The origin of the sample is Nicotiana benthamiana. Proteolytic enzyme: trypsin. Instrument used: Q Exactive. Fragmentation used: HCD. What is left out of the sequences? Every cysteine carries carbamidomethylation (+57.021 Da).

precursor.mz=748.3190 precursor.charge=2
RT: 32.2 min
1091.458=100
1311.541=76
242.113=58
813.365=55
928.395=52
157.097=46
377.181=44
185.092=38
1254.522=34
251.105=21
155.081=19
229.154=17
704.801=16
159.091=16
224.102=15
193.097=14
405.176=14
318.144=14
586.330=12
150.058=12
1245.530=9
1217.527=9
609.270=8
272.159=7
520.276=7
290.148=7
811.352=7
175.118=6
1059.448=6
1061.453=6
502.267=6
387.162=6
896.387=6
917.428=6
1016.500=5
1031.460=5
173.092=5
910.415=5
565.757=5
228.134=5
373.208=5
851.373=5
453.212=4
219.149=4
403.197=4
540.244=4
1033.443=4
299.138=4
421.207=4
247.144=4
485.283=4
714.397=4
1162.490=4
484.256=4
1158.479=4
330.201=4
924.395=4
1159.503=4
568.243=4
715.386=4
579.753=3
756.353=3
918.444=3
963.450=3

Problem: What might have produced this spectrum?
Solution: SPGYYDGRYWTM 99%

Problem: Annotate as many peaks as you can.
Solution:
150.058  y1
251.105  y2
756.353  y5
813.365  y6
928.395  y7
1091.458  y8
1254.522  y9
1311.541  y10
704.801  y11++
185.092  b2
242.113  b3
405.176  b4
568.243  b5
896.387  b8
1059.448  b9
1245.530  b10
224.102  b3-H2O
387.162  b4-H2O
157.097  a2
377.181  a4
540.244  a5
1031.460  a9
1217.527  a10
155.081  internal PG
318.144  internal PGY
159.091  imm(W)

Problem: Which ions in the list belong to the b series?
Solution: b2, b3, b4, b5, b8, b9 and b10.

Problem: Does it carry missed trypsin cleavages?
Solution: Missed after R8; count 1.

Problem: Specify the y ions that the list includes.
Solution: y1, y2, y5, y6, y7, y8, y9, y10 and y11.

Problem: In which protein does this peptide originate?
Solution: Ribulose bisphosphate carboxylase small subunit, chloroplastic 1 (RBCS1, P69250, Nicotiana sylvestris), residues 115 to 126 (shared; other genes: 13).